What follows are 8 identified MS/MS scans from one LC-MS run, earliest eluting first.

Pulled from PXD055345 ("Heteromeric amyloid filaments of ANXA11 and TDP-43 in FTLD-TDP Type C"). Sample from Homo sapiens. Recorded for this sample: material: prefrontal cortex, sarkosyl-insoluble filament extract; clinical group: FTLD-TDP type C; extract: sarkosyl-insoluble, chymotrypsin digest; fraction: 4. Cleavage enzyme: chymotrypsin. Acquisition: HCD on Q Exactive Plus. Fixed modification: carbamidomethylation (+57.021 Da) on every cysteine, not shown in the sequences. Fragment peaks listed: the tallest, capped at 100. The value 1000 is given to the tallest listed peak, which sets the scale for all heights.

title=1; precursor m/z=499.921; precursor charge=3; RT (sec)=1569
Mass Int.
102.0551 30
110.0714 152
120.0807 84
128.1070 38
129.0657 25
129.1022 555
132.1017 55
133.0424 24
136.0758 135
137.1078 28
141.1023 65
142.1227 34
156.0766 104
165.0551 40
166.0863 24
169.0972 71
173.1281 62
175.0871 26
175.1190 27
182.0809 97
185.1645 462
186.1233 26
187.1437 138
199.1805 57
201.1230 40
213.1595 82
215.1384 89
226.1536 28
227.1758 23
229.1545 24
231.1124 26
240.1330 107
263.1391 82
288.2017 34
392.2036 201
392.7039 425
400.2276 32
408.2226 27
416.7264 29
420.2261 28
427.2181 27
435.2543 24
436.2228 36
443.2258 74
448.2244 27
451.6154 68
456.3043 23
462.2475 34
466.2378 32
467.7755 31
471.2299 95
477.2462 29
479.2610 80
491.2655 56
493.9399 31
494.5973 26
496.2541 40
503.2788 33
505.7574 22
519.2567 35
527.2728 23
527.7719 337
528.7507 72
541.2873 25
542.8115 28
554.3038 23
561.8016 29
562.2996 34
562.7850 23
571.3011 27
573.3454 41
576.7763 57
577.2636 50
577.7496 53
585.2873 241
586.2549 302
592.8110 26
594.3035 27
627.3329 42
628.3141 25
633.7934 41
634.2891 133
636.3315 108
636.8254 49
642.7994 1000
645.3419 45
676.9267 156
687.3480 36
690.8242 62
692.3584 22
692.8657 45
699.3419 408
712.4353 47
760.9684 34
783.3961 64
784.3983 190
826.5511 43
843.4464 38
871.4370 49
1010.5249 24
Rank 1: VLDDTNHERERL selected as M+1
Est. probability: 99%
Fragment ions: 642.80 y10++ | 185.16 a2 | 699.34 y11++ | 527.77 y8++ | 585.29 y9++ | 110.07 immonium H | 634.29 y10-NH3++ | 213.16 b2 | 690.82 y11-NH3++ | 576.78 y9-NH3++ | 132.10 y1 | 573.35 y4 | 633.79 y10-H2O++ | 519.26 y8-NH3++ | 288.20 y2 | 102.06 immonium E | 477.25 y7++ | 420.23 y6++

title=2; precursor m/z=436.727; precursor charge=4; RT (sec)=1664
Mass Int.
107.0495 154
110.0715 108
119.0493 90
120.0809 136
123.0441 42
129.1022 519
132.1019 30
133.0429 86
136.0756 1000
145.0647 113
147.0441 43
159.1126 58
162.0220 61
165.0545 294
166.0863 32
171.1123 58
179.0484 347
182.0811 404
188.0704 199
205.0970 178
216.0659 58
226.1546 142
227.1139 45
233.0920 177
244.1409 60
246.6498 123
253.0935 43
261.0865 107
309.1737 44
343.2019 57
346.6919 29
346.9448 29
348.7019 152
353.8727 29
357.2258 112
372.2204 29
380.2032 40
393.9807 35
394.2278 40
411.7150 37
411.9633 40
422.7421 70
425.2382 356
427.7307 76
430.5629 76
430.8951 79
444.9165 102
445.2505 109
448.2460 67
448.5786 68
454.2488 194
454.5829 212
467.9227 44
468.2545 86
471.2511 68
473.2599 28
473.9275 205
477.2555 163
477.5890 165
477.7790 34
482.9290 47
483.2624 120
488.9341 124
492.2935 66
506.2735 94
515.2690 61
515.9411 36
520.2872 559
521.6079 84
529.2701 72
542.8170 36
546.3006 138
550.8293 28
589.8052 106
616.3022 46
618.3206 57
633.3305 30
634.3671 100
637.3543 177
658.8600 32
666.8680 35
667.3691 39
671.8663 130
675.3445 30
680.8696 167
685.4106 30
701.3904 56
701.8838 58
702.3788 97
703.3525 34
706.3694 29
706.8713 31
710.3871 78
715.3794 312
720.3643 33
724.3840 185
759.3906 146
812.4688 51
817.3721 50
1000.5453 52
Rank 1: SRIYPKGTRVDSSNY selected as M+1
Est. probability: 99%
Fragment ions: 136.08 immonium Y | 520.29 b4 | 182.08 y1 | 425.24 b11+++ | 715.38 b13-H2O++ | 454.58 b12+++ isotope | 454.25 b12+++ | 724.38 b13++ | 637.35 b11++ | 680.87 b12++ | 671.87 b12-H2O++ | 483.26 b13+++ | 357.23 b3 | 492.29 a4 | 244.14 b2 | 227.11 b2-NH3 | 309.17 b5++ | 353.87 b9+++

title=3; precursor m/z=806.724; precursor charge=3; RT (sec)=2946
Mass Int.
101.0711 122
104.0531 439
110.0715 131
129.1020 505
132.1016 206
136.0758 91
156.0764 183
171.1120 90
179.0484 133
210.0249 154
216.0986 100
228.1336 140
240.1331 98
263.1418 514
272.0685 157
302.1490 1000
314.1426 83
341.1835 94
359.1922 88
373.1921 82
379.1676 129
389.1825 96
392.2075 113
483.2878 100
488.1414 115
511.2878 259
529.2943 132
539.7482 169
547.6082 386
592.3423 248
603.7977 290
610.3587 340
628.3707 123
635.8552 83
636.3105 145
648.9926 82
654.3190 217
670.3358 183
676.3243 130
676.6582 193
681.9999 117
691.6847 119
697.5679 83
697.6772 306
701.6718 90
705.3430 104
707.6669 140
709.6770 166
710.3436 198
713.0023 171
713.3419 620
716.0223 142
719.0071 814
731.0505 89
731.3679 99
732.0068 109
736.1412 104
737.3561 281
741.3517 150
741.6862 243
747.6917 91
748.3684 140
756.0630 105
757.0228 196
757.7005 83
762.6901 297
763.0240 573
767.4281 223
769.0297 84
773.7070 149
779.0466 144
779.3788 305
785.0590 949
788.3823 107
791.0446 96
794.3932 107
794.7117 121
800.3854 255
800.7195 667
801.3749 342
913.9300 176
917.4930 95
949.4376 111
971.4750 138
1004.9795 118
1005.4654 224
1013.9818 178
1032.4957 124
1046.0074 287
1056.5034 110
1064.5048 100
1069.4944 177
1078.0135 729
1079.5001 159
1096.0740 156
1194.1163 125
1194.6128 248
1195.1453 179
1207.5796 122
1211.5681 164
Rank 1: SSSKRMNTGEKTTM[+15.9949]RDLSQML selected as M+1
Est. probability: 90%
Fragment ions: 785.06 prec-CH4SO+++ | 1078.01 b19++ | 800.72 prec-NH3+++ | 263.14 y2 | 104.05 immonium M | 603.80 b11++ | 800.39 prec-H2O+++ | 1005.47 b18-NH3++ | 654.32 b12++ | 132.10 y1 | 670.34 y11++ | 1013.98 b18++ | 1069.49 b19-NH3++ | 913.93 b16++ | 539.75 b10++ | 1211.57 y10 | 748.37 y19+++ | 101.07 immonium Q | 1004.98 b18-H2O++ | 949.44 b9 | 341.18 int EKT-H2O | 359.19 int EKT | 373.19 y3-H2O

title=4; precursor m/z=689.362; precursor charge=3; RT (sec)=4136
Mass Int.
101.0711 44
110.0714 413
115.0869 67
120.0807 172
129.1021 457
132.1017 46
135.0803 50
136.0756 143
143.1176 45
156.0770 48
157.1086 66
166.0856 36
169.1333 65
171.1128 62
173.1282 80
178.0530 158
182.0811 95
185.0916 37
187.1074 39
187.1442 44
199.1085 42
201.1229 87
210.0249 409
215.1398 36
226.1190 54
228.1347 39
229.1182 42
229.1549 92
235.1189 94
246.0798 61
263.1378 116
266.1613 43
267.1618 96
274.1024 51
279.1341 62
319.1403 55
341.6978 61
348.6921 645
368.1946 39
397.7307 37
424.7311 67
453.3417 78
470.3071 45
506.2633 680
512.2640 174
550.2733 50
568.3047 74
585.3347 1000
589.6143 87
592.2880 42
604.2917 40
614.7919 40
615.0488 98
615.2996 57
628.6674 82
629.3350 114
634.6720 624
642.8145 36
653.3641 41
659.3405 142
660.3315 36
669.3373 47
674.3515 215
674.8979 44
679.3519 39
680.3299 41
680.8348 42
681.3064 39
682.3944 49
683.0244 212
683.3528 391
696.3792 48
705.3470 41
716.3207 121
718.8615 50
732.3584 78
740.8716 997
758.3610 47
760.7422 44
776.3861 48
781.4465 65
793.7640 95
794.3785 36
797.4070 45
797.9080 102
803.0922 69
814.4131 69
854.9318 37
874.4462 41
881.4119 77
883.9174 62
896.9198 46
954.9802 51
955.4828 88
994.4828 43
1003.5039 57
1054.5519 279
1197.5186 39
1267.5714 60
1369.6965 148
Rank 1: RTVLDPVTGDLSDTRTRY selected as M+1
Est. probability: 99%
Fragment ions: 585.33 b5 | 740.87 y13++ | 506.26 y8++ | 348.69 y5++ | 683.35 prec-NH3+++ | 1054.55 b10 | 683.02 prec-H2O+++ | 1369.70 b13 | 136.08 immonium Y | 182.08 y1 | 955.48 y17++ isotope | 201.12 int TV | 173.13 int TV-CO | 732.36 y13-NH3++ | 881.41 y7-NH3 | 568.30 b5-NH3 | 341.70 b6++ | 274.10 int TGD | 954.98 y17++ | 682.39 b6 | 696.38 y5 | 470.31 b4 | 229.12 int LD | 592.29 y10++ | 679.35 y5-NH3 | 854.93 y15++ | 642.81 y11++ | 794.38 y6-NH3

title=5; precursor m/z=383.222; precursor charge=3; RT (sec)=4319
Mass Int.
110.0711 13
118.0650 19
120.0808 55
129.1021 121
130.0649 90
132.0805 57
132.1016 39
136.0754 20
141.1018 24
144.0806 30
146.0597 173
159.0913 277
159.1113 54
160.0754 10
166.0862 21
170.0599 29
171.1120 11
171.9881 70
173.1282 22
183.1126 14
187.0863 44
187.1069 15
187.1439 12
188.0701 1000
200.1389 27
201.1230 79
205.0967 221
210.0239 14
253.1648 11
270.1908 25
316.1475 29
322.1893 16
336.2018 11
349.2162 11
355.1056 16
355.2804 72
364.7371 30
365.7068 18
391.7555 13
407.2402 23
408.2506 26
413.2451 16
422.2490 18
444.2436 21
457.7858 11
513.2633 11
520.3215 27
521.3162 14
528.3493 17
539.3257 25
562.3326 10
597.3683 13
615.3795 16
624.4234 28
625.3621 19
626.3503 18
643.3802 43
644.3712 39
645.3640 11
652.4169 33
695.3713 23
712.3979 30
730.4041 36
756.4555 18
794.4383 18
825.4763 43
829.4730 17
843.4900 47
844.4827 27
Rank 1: AKKSLDISVW selected as M+1
Est. probability: 99%
Fragment ions: 159.09 immonium W | 205.10 y1 | 843.49 b8 | 187.09 y1-H2O | 825.48 b8-H2O | 643.38 b6 | 316.15 int SLD | 200.14 b2 | 444.24 int KSLD | 625.36 b6-H2O | 422.25 b8++ | 626.35 b6-NH3 | 756.46 b7 | 528.35 b5 | 615.38 a6 | 413.25 b8-H2O++ | 322.19 b6++ | 183.11 b2-NH3

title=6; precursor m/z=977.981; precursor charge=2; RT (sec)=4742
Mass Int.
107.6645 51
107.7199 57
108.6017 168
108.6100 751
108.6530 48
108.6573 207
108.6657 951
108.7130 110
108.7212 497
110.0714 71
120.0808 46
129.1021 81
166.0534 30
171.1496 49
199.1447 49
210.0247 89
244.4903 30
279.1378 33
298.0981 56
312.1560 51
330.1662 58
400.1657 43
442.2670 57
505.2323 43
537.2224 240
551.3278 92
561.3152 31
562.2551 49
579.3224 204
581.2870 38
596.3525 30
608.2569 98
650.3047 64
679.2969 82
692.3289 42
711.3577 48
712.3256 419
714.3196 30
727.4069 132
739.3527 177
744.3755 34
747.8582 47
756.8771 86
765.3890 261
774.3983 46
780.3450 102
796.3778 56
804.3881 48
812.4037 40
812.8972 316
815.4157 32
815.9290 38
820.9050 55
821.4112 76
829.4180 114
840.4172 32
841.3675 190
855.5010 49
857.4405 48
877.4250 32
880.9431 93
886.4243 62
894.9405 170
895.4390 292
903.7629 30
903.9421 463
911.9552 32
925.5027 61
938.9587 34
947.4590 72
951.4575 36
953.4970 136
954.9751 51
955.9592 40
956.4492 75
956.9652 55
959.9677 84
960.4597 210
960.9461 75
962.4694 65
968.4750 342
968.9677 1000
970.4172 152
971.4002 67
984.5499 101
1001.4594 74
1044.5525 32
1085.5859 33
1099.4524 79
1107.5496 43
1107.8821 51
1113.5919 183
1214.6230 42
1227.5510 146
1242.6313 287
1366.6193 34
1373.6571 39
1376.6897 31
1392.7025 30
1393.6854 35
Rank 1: LSELQRKEEEMRQMF selected as M+1
Est. probability: 99%
Fragment ions: 968.97 prec-NH3++ | 712.33 y5 | 968.48 prec-H2O++ | 812.90 y12++ | 895.44 b14++ isotope | 1242.63 b10 | 765.39 b12++ | 841.37 y6 | 1113.59 b9 | 894.94 b14++ | 970.42 y7 | 1227.55 y9 | 727.41 b6 | 829.42 b13++ | 984.55 b8 | 756.88 b12-NH3++ | 1099.45 y8 | 821.41 b13-NH3++ isotope | 886.42 b14-NH3++ | 330.17 b3 | 820.91 b13-NH3++ | 312.16 b3-H2O | 855.50 b7 | 804.39 y12-NH3++ | 120.08 immonium F | 692.33 y10++ | 1373.66 b11 | 581.29 y4 | 1366.62 y10-NH3 | 877.43 y13++

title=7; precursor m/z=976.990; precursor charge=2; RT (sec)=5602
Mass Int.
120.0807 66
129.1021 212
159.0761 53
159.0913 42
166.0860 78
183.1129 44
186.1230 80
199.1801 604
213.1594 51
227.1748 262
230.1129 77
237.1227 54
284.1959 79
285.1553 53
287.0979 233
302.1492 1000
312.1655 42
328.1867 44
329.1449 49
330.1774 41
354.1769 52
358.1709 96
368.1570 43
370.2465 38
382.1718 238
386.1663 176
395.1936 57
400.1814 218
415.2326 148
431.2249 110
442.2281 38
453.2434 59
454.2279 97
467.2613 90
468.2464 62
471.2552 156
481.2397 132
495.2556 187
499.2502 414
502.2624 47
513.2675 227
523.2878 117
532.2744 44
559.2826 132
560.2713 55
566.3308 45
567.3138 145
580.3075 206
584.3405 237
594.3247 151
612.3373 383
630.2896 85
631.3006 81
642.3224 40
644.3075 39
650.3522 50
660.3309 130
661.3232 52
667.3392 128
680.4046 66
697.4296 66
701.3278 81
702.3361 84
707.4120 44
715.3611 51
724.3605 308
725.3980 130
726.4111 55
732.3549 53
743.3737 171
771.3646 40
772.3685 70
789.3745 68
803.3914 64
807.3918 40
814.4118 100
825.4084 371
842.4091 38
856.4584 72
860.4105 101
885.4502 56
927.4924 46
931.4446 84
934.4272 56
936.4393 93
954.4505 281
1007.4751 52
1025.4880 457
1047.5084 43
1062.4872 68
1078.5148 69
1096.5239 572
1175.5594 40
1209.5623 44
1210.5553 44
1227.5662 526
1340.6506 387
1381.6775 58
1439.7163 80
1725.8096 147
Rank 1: ILGGGDVLMAAETGSGKTGAF selected as M+1
Est. probability: 99%
Fragment ions: 199.18 a2 | 1096.52 y12 | 1227.57 y13 | 1025.49 y11 | 1340.65 y14 | 612.34 b7 | 825.41 y9 | 724.36 y8 | 954.45 y10 | 227.17 b2 | 584.34 a7 | 287.10 int GGGD | 513.27 b6 | 580.31 y6 | 495.26 b6-H2O | 594.32 b7-H2O | 1725.81 y19 | 667.34 y7 | 523.29 y5 | 936.44 y10-H2O | 186.12 int GK | 1439.72 y15 | 284.20 b3 | 166.09 y1 | 230.11 int TGA | 856.46 b9 | 1078.51 y12-H2O | 120.08 immonium F | 395.19 y4 | 237.12 y2 | 159.08 int TG | 285.16 int LGGG | 1007.48 y11-H2O | 213.16 int VL | 329.14 int GGDV | 927.49 b10 | 328.19 int DVL | 707.41 b8-H2O | 1210.56 y13-H2O isotope | 1209.56 y13-H2O | 330.18 int GSGK | 807.39 y9-H2O

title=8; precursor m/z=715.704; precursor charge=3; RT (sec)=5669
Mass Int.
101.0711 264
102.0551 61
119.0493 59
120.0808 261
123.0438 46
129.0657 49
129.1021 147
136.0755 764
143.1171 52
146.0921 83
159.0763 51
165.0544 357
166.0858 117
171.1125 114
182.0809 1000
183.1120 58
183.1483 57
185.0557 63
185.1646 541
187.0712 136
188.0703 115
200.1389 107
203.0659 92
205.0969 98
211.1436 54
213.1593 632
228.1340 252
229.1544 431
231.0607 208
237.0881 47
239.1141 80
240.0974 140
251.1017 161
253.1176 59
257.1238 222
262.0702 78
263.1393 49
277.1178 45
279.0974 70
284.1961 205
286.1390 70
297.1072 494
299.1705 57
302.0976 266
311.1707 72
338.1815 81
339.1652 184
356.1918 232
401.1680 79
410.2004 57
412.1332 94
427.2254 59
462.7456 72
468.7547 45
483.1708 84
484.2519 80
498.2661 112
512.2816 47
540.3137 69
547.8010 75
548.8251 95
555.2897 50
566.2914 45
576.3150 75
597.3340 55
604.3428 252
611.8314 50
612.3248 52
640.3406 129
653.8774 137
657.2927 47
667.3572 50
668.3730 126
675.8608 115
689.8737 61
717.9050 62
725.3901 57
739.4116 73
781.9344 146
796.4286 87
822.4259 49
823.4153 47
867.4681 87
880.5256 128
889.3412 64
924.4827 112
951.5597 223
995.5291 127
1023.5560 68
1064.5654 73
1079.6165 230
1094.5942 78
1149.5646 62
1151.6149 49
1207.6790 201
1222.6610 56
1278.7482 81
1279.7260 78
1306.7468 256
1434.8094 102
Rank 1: VLAPTRELAQQVQQVADDY selected as M+1
Est. probability: 99%
Fragment ions: 182.08 y1 | 136.08 immonium Y | 213.16 b2 | 185.16 a2 | 297.11 y2 | 302.10 int ADD | 101.07 immonium Q | 1306.75 b12 | 604.34 b11++ | 228.13 int QV | 356.19 int QQV | 1079.62 b10 | 951.56 b9 | 257.12 int QQ | 231.06 int DD | 284.20 b3 | 1207.68 b11 | 781.93 b14++ | 653.88 b12++ | 187.07 int AD | 880.53 b8 | 668.37 int PTRELA | 171.11 int VA | 200.14 int QV-CO | 1434.81 b13 | 412.13 y3 | 203.07 int DD-CO | 483.17 y4 | 1278.75 a12 | 484.25 int PTRE | 401.17 int VADD | 286.14 int VAD | 279.10 y2-H2O | 540.31 b10++ | 717.91 b13++ | 102.06 immonium E | 299.17 int QVA | 597.33 int PTREL | 143.12 int VA-CO | 159.08 int AD-CO